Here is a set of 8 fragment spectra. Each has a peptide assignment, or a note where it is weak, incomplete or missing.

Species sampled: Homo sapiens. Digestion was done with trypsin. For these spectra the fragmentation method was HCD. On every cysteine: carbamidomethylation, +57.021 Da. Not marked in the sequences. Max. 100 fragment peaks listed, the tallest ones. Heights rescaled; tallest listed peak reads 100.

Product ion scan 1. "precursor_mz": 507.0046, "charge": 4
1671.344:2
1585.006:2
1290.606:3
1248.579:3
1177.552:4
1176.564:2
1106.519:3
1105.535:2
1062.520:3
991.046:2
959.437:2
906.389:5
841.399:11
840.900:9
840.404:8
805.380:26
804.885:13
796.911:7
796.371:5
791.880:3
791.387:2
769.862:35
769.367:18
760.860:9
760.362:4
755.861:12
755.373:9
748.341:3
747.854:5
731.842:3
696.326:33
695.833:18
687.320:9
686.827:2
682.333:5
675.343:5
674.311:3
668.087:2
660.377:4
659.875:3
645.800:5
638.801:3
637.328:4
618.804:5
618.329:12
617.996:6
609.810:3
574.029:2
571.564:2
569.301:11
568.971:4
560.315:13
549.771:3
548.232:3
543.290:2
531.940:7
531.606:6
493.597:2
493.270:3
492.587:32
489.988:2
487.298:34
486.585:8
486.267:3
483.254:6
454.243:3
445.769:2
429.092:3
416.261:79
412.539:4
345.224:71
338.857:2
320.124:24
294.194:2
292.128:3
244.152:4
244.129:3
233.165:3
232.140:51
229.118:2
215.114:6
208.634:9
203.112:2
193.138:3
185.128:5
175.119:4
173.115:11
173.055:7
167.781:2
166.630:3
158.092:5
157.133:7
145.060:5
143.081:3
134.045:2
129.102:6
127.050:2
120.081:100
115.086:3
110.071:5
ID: DGFIDKN[+0.9840]DLRDTFAALGR 99%
Cleavages seen: 14 of 17 | Source protein: Myosin regulatory light chain 2, ventricular/cardiac muscle isoform (MYL2, P10916) | Species: Homo sapiens | Precursor neutral mass: 2023.989 Da
Peak identities: 115.09 (internal-AA-28), 120.08 (Imm-F), 143.08 (internal-AA), 145.06 (a2), 157.13 (internal-AL-28), 158.09 (y1-17), 173.06 (b2), 173.12 (y3^2), 175.12 (y1), 185.13 (internal-AL), 208.63 (y4^2), 215.11 (y2-17), 229.12 (internal-ID), 232.14 (y2), 244.13 (internal-DK), 244.15 (y5^2), 292.13 (a3), 320.12 (b3), 345.22 (y3), 416.26 (y4), 486.27 (internal-LRDT), 487.30 (y5), 493.27 (y13^3), 531.61 (y14^3), 531.94 (y14^3 13C), 548.23 (b5), 560.32 (y10^2), 569.30 (y15^3), 618.33 (y16^3), 637.33 (y17^3), 645.80 (b11^2), 675.34 (y12^2), 687.32 (b12-18^2), 696.33 (b12^2), 760.86 (b13-18^2), 769.86 (b13^2), 796.37 (b14-18^2), 796.91 (y14^2), 805.38 (b14^2), 840.90 (b15^2), 841.40 (b15^2 13C), 906.39 (b8), 1290.61 (b11)

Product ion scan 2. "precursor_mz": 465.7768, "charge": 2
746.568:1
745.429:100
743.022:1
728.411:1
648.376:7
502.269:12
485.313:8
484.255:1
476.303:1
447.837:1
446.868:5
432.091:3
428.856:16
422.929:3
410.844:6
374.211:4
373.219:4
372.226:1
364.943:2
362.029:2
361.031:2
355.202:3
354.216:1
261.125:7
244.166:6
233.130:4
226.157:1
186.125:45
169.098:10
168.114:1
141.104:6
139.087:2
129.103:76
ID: GKPYIQPK 99%
Cleavages seen: 5 of 7 | Source protein: Tropomodulin-4 (TMOD4, Q9NZQ9) | Species: Homo sapiens | Precursor neutral mass: 929.539 Da
Peak identities: 129.10 (y1-18), 168.11 (b2-18), 169.10 (b2-17), 186.13 (b2), 226.16 (y2-18), 233.13 (internal-PY-28), 244.17 (y2), 261.13 (internal-PY), 354.22 (y3-18), 355.20 (y3-17), 372.23 (y3), 373.22 (y6^2), 374.21 (internal-PYI), 485.31 (y4), 502.27 (internal-PYIQ), 648.38 (y5), 728.41 (y6-17), 745.43 (y6)

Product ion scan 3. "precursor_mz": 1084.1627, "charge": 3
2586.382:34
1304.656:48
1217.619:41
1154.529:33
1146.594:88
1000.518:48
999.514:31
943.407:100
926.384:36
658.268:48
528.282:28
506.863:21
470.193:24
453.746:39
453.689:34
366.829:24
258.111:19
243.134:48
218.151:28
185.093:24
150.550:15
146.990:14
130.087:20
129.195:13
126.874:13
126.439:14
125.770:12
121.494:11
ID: TPEGDASPSTPEENETTTTSAFTIQEYFAK picked at isotope +1 75%; alternatively TPEGDASPSTPEEN[+0.9840]ETTTTSAFTIQEYFAK 10%
A deamidated peptide is hard to tell from a heavier isotope of the unmodified one.
Source protein: PIN2/TERF1-interacting telomerase inhibitor 1 (PINX1, Q96BK5) | Species: Homo sapiens | Precursor neutral mass: 3249.466 Da (M+1 peak)
Peak identities for the leading candidate: 130.09 (y1-17), 185.09 (internal-SP), 218.15 (y2), 258.11 (internal-QE), 470.19 (internal-PEEN), 528.28 (y4), 658.27 (b7), 943.41 (b10), 999.51 (y8), 1000.52 (y8 13C), 1146.59 (y9), 1217.62 (y10), 1304.66 (y11)

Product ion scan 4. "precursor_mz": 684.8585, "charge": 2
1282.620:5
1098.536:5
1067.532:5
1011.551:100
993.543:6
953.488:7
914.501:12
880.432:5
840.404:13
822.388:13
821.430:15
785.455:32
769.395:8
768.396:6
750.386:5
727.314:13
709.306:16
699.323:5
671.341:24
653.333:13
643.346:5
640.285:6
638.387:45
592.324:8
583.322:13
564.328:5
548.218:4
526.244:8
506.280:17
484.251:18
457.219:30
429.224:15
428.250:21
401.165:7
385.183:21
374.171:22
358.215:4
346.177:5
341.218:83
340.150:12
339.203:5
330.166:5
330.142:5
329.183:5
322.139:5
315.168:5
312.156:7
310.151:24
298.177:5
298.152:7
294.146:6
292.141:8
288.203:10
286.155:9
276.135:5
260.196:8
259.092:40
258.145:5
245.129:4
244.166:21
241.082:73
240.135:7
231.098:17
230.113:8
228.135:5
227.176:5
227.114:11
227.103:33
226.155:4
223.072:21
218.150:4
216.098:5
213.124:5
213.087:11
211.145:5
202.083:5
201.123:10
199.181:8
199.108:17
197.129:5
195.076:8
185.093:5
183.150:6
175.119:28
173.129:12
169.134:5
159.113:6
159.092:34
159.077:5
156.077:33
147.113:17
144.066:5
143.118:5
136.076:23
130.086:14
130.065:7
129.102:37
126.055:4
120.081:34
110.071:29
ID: [+42.0106]-ESVPEFPLSPPK 99%
Cleavages seen: 9 of 11 | Source protein: Stathmin (STMN1, P16949) | Species: Homo sapiens | Precursor neutral mass: 1367.702 Da
Peak identities: 120.08 (Imm-F), 129.10 (y1-18), 130.09 (y1-17), 144.07 (a1), 147.11 (y1), 226.16 (y2-18), 231.10 (a2), 241.08 (b2-18), 244.17 (y2), 259.09 (b2), 298.18 (internal-PLS), 330.17 (a3), 340.15 (b3-18), 341.22 (y3), 358.22 (internal-FPL), 374.17 (internal-PEF), 428.25 (y4), 506.28 (y9^2), 638.39 (y6), 671.34 (internal-PEFPLS), 785.46 (y7), 914.50 (y8), 993.54 (y9-18), 1011.55 (y9)

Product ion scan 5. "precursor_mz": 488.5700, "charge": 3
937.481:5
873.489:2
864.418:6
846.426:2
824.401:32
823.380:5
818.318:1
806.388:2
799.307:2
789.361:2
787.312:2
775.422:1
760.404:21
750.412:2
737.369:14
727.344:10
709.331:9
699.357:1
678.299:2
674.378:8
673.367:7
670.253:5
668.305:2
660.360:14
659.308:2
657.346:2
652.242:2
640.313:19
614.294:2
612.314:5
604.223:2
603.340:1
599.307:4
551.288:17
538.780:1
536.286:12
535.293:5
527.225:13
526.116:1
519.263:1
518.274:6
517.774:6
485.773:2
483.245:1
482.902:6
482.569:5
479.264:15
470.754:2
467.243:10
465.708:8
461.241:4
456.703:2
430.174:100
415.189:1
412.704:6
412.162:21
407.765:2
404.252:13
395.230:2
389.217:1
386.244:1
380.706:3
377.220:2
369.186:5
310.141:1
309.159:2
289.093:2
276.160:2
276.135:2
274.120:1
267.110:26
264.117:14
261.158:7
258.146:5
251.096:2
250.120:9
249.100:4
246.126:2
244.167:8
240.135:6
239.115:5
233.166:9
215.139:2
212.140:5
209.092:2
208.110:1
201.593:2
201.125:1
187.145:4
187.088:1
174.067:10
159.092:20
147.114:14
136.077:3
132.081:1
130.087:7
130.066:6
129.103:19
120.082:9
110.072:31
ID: HEYPLSWM[+15.9949]KEK 90%
Cleavages seen: 9 of 10 | Source protein: NAD-dependent protein deacetylase sirtuin-2 (SIRT2, Q8IXJ6) | Species: Homo sapiens | Precursor neutral mass: 1462.688 Da
Peak identities: 110.07 (Imm-H), 129.10 (y1-18), 130.07 (y2-17^2), 130.09 (y1-17), 136.08 (Imm-Y), 147.11 (y1), 159.09 (Imm-W), 201.13 (internal-LS), 239.12 (a2), 246.13 (internal-SW-28), 249.10 (b2-18), 258.15 (y2-18), 264.12 (b4^2), 267.11 (b2), 274.12 (internal-SW), 276.16 (y2), 369.19 (y5^2), 380.71 (y6-64^2), 386.24 (y3-18), 404.25 (y3), 412.16 (b3-18), 412.70 (y6^2), 430.17 (b3), 461.24 (internal-YPLS), 467.24 (p-64^3), 482.57 (p-18^3), 482.90 (p-17^3), 485.77 (y8-64^2), 517.77 (y8^2), 518.27 (y8^2 13C), 527.23 (b4), 551.29 (y4), 599.31 (y9^2), 612.31 (a5), 640.31 (b5), 659.31 (b10^2), 673.37 (y5-64), 709.33 (b6-18), 727.34 (b6), 737.37 (y5), 760.40 (y6-64), 806.39 (y6-18), 824.40 (y6), 873.49 (y7-64), 937.48 (y7)

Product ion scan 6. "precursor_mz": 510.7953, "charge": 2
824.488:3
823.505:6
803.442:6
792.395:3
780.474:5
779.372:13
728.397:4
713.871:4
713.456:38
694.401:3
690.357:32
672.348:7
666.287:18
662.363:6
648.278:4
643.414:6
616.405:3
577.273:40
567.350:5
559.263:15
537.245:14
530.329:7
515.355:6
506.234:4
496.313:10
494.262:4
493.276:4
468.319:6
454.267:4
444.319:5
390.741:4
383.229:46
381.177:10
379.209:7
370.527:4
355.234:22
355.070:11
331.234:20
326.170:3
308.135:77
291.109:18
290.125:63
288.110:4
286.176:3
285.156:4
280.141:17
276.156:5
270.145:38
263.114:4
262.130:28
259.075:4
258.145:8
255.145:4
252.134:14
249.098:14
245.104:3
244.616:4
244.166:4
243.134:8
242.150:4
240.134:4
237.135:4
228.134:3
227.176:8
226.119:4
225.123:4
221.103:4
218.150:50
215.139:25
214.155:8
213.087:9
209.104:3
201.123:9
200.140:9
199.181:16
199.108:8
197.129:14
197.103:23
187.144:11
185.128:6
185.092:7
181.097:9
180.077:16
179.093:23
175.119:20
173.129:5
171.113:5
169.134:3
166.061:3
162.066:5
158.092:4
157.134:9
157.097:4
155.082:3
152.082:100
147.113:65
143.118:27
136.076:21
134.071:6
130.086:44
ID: [+42.0106]-HQPTAIIAK 99%
Cleavages seen: 8 of 8 | Source protein: Transketolase (TKT, P29401) | Species: Homo sapiens | Precursor neutral mass: 1019.576 Da
Peak identities: 130.09 (y1-17), 147.11 (y1), 152.08 (a1), 157.13 (internal-AI-28), 171.11 (internal-PT-28), 180.08 (b1), 181.10 (internal-PT-18), 185.13 (internal-AI), 199.11 (internal-PT), 199.18 (internal-II-28), 200.14 (y2-18), 201.12 (y2-17), 218.15 (y2), 226.12 (internal-QP), 227.18 (internal-II), 244.62 (b4-18^2), 252.13 (internal-PTA-18), 270.15 (internal-PTA), 280.14 (a2), 286.18 (internal-TAI), 290.13 (b2-18), 291.11 (b2-17), 308.14 (b2), 331.23 (y3), 383.23 (internal-PTAI), 444.32 (y4), 496.31 (internal-PTAII), 506.23 (b4), 515.36 (y5), 559.26 (b5-18), 567.35 (internal-PTAIIA), 577.27 (b5), 616.41 (y6), 662.36 (a6), 672.35 (b6-18), 690.36 (b6), 713.46 (y7), 803.44 (b7), 823.51 (y8-18), 824.49 (y8-17)

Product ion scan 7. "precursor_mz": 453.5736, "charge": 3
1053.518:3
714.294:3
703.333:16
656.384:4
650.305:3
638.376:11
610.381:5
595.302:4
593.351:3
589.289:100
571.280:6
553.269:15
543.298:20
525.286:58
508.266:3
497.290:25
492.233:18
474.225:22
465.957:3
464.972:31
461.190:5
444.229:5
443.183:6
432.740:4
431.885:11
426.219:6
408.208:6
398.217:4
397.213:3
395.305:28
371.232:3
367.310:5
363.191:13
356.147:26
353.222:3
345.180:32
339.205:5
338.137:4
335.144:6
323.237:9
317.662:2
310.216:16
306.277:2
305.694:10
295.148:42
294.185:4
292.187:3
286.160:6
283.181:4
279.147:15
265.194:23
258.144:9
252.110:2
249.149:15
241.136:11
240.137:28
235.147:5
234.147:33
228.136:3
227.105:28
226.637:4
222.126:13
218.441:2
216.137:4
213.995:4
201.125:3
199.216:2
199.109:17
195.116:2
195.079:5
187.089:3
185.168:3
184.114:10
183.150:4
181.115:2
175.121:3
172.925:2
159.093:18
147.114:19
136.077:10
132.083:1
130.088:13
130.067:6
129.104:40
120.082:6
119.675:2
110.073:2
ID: EKWVINPEESK 99%
Cleavages seen: 9 of 10 | Source protein: Glutamate-rich protein 6 (ERICH6, Q7L0X2) | Species: Homo sapiens | Precursor neutral mass: 1357.699 Da
Peak identities: 129.10 (y1-18), 130.09 (y1-17), 147.11 (y1), 159.09 (Imm-W), 199.11 (internal-PE-28), 216.14 (y2-18), 227.11 (internal-PE), 228.14 (internal-IN), 234.15 (y2), 240.14 (b2-18), 258.14 (b2), 286.16 (internal-WV), 295.15 (y5^2), 338.14 (internal-PEE-18), 345.18 (y3-18), 356.15 (internal-PEE), 363.19 (y3), 426.22 (b3-18), 443.18 (internal-PEES), 444.23 (b3), 474.23 (y4-18), 492.23 (y4), 525.29 (b4-18), 543.30 (b4), 571.28 (y5-18), 589.29 (y5), 638.38 (b5-18), 656.38 (b5), 703.33 (y6)

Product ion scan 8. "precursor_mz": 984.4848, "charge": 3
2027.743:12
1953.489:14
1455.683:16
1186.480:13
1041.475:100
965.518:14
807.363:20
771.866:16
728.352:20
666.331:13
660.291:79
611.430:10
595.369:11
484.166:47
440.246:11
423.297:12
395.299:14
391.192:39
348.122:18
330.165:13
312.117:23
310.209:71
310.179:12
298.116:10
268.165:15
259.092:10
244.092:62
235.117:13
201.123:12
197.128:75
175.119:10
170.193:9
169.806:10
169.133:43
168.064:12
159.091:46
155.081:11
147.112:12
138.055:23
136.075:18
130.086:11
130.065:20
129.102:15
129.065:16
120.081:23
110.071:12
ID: EEAGDLPVLLWWSPGLFPHFPGDSER 90%
Cleavages seen: 8 of 25 | Source protein: GDP-fucose protein O-fucosyltransferase 4 (FUT11, Q495W5) | Species: Homo sapiens | Precursor neutral mass: 2950.433 Da
Peak identities: 110.07 (Imm-H), 120.08 (Imm-F), 129.07 (internal-AG), 155.08 (internal-PG), 159.09 (Imm-W), 169.13 (internal-PV-28), 175.12 (y1), 197.13 (internal-PV), 235.12 (internal-PH), 244.09 (internal-AGD), 259.09 (b2), 268.17 (internal-PGL), 310.21 (internal-LPV), 312.12 (b3-18), 391.19 (y3), 423.30 (internal-LPVL), 484.17 (b5-18), 660.29 (y6), 728.35 (y13^2), 771.87 (y14^2), 807.36 (y7), 1041.48 (y9), 1455.68 (y13)